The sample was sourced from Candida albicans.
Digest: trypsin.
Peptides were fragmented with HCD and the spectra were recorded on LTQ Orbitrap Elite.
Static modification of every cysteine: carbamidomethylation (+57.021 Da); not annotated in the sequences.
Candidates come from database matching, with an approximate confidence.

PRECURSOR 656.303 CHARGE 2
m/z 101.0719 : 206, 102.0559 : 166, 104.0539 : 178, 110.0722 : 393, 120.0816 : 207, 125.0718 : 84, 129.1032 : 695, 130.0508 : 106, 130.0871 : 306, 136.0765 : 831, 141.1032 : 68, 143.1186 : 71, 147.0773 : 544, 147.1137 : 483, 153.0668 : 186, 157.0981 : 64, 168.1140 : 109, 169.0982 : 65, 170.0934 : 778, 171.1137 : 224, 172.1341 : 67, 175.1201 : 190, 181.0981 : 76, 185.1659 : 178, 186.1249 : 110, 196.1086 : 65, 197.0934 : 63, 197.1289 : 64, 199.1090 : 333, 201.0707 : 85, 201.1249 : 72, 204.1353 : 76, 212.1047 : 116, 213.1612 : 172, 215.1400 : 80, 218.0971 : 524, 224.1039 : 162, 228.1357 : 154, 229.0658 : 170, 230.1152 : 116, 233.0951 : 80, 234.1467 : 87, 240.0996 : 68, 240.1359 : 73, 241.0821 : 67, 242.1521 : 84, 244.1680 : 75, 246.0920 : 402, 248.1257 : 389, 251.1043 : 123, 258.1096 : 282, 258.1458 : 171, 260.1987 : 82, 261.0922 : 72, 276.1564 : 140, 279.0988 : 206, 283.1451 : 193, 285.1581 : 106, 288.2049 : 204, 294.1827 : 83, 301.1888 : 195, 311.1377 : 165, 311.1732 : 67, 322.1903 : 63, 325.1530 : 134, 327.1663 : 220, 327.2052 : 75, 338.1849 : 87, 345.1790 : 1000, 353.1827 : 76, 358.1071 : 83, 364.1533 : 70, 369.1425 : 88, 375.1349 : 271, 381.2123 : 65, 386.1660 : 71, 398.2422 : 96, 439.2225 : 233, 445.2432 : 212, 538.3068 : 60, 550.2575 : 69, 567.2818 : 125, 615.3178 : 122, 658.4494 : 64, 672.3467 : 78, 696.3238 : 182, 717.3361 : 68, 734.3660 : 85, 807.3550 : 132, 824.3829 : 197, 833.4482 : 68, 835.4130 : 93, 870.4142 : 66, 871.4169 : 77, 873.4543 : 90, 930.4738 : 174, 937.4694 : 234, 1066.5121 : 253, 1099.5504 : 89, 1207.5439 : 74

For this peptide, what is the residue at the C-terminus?
K (lysine).

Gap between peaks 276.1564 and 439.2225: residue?
Difference 163.0661, in line with tyrosine (Y) (residue mass 163.0633).

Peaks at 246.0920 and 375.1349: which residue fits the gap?
Here the gap is 129.0429, a match for glutamate (E) with its residue mass of 129.0426.

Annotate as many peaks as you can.
- immonium Y, 136.0765
- y1-H2O, 129.1032
- a2, 218.0971
- y1, 147.1137
- b2, 246.0920
- y1-NH3, 130.0871
- b3, 375.1349
- y8, 1066.5121
- y7, 937.4694
- y3, 439.2225
- immonium Q, 101.0719
- y6, 824.3829
- y5, 696.3238
- immonium M, 104.0539
- y2-H2O, 258.1458
- b2-NH3, 229.0658
- immonium E, 102.0559
- y2, 276.1564
- y6-NH3, 807.3550
- y4, 567.2818
- b3-NH3, 358.1071
- internal-QEQ, 386.1660
- y4-NH3, 550.2575

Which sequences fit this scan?
NMELQEQYEK, 99%

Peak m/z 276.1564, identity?
The ion y2 gives the peak at m/z 276.1564; it corresponds to the last 2 residues (EK), charge 1+.

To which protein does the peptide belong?
Rho family GTPase (CRL1, Q5A904), residues 238 to 247.